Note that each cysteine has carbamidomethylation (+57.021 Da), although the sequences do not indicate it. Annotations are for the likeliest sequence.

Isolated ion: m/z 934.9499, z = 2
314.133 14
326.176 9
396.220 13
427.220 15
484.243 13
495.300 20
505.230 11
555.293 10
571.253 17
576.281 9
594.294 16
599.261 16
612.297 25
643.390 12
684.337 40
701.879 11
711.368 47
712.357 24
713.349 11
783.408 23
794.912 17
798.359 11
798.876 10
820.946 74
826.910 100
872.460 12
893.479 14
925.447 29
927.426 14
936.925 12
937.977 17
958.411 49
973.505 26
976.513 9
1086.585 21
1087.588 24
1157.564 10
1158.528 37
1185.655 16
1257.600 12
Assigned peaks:
599.261  y5
712.357  y6 +I
958.411  y8 +DM
1158.528  y10 +TV
1257.600  y11 +V
826.910  y15(2+)
314.133  b3 +DTP
427.220  b4 +I
484.243  b5 +G
612.297  b6 +Q
711.368  b7 +V
1157.564  b11
571.253  y10-17(2+)
684.337  y12-18(2+)
794.912  y15-64(2+)
594.294  b6-18
893.479  b9-18
Call: DTPIGQVTVDMIYGGM[Oxidation]R
How sure: 0.99
Lower-ranked matches: nothing close
Elemental formula: C79H129N21O27S2 | Calculated mass: 1867.8808 Da | Error: +2.4 ppm | Share of listed intensity explained: 53% | Backbone bonds with an ion: 9 of 16 | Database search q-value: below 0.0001 | Measured neutral mass: 1867.885 Da

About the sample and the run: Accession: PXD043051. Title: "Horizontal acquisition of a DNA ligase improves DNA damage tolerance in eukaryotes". Origin (species): Adineta vaga. Sample details: material: whole animal soluble protein extract. The proteins were cleaved with trypsin. Run on timsTOF Pro.